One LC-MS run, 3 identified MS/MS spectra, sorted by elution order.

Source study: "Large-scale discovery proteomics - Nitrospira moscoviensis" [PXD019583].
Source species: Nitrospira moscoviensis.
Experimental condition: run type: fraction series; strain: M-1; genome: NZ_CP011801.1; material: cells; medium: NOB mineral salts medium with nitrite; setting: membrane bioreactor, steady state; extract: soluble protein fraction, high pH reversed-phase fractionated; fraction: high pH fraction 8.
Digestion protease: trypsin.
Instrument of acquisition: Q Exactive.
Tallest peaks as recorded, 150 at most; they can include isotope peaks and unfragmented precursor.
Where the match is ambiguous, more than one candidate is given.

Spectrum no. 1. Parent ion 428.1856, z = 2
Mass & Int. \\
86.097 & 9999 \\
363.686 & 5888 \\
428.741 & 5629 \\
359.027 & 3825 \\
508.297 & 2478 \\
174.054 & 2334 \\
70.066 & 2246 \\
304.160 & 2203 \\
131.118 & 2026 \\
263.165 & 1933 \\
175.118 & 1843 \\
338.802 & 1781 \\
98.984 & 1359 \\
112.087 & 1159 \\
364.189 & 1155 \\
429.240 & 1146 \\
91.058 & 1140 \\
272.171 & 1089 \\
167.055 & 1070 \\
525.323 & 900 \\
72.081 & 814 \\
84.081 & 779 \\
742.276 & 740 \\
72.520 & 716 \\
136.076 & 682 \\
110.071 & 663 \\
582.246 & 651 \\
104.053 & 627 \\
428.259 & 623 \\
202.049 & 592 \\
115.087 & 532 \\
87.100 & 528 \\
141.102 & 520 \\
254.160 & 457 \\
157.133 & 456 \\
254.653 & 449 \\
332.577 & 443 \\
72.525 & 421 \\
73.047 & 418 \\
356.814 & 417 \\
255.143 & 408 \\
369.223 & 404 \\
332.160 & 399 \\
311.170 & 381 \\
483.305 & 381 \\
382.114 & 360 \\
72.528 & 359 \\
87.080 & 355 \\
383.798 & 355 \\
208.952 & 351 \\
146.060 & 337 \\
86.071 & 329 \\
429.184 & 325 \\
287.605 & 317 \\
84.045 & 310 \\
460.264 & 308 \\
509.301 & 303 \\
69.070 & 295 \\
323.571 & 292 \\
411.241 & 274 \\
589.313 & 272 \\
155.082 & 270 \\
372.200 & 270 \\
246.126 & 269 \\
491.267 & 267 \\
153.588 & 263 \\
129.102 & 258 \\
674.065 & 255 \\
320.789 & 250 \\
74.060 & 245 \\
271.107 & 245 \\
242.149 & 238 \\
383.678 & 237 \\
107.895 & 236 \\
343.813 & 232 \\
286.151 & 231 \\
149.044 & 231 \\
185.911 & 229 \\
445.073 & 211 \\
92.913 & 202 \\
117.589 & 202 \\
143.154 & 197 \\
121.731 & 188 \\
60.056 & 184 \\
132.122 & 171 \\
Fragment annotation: y2 +HD (271.11) | y5 +VPD (582.25) | y6 +C(+57.02) (742.28) | a2 (246.13) | imm. P (70.07) | imm. V (72.08) | imm. L/I (86.10) | imm. H (110.07) | imm. L/I 13C (87.10)
First choice: LC(+57.02)VPDHD (probable, 90%)
Formula: C35H54N10O13S
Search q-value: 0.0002
Protein match: LA2681-like HEPN domain-containing protein (NITMOv2_1941, A0A0K2GBN3)

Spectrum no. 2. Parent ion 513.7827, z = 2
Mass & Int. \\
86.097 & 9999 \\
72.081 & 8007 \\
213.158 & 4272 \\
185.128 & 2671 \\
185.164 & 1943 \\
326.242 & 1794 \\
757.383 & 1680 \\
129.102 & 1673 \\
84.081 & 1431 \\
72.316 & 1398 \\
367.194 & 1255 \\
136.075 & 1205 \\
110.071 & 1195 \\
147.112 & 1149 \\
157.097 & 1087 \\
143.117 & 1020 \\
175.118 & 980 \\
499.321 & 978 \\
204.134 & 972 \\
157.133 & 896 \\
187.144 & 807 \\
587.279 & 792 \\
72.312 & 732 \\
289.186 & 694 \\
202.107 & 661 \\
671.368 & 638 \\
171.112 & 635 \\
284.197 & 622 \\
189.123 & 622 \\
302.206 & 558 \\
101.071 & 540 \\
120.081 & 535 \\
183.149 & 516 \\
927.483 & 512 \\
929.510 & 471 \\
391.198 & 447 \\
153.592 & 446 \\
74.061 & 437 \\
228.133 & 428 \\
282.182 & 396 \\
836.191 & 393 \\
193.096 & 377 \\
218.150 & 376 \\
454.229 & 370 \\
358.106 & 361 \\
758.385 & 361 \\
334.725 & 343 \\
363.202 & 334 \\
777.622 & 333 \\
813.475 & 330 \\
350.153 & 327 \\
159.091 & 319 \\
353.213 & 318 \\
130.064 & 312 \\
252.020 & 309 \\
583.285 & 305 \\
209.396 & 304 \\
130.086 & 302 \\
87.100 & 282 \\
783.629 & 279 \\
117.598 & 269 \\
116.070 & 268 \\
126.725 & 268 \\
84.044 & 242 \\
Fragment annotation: y1 +K (147.11) | y2 +G (204.13) | y3 +Y (367.19) | y5 +GY (587.28) | y7 +GL (757.38) | y9 +GI (927.48) | b2 +VG (157.10) | y1-17 (130.09) | a2 (129.10) | int. GI-28 (143.12) | int. GI (171.11) | int. GIG (228.13) | int. IGL (284.20) | int. GLGY (391.20) | imm. V (72.08) | imm. K-17 (84.08) | imm. L/I (86.10) | imm. Y (136.08) | imm. L/I 13C (87.10) | y7 13C (758.39)
First choice: VGIGLGYYGK (confident, 99%)
Formula: C49H75N11O13
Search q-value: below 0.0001
Protein match: HD-GYP domain-containing protein (NITMOv2_1853, A0A0K2GBE7)

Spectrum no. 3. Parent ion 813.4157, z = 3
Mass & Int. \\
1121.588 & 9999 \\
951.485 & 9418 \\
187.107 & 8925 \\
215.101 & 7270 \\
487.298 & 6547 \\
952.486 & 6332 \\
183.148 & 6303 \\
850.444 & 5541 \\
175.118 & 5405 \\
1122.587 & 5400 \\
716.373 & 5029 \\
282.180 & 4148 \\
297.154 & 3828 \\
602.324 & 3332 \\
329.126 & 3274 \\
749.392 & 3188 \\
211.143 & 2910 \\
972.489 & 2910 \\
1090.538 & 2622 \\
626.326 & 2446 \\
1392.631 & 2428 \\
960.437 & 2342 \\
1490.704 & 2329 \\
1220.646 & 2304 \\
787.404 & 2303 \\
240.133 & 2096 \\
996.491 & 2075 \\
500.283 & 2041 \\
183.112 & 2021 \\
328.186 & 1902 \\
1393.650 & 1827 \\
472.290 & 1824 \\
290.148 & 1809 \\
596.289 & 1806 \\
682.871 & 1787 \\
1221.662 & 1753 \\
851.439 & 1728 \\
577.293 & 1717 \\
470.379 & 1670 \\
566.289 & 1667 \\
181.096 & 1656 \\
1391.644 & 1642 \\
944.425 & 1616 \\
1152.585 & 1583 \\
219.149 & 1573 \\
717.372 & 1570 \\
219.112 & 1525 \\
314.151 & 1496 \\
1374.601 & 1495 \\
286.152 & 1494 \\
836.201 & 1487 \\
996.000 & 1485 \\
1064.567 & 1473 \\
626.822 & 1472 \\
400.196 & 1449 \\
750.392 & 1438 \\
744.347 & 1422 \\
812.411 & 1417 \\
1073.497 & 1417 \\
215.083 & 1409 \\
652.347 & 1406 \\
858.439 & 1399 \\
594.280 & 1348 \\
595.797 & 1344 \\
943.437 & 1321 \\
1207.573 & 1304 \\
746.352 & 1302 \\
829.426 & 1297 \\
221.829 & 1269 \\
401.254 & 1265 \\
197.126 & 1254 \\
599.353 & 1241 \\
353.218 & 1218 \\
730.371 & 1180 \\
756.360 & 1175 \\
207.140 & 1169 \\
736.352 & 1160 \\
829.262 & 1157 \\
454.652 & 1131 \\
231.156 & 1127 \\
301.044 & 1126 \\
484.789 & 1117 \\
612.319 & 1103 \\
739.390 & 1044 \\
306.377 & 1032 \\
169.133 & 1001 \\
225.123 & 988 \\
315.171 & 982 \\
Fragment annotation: y1 +R (175.12) | y5 (487.30) | y6 +D (602.32) | y7 +F (749.39) | y8 +T (850.44) | y9 +T (951.49) | y10 +I (1064.57) | y11 +G (1121.59) | y12 +V (1220.65) | b2 +DV (215.10) | b3 +L (328.19) | b5 +EH (594.28) | a2 (187.11) | a5 (566.29) | y7 13C (750.39) | y9 13C (952.49) | y11 13C (1122.59)
First choice: DVLEHSFDKFVGITTFDAAGLR (confident, 99%)
Formula: C111H168N28O34
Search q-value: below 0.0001
Protein match: Lipoprotein (NITMOv2_1951, A0A0K2GBP1)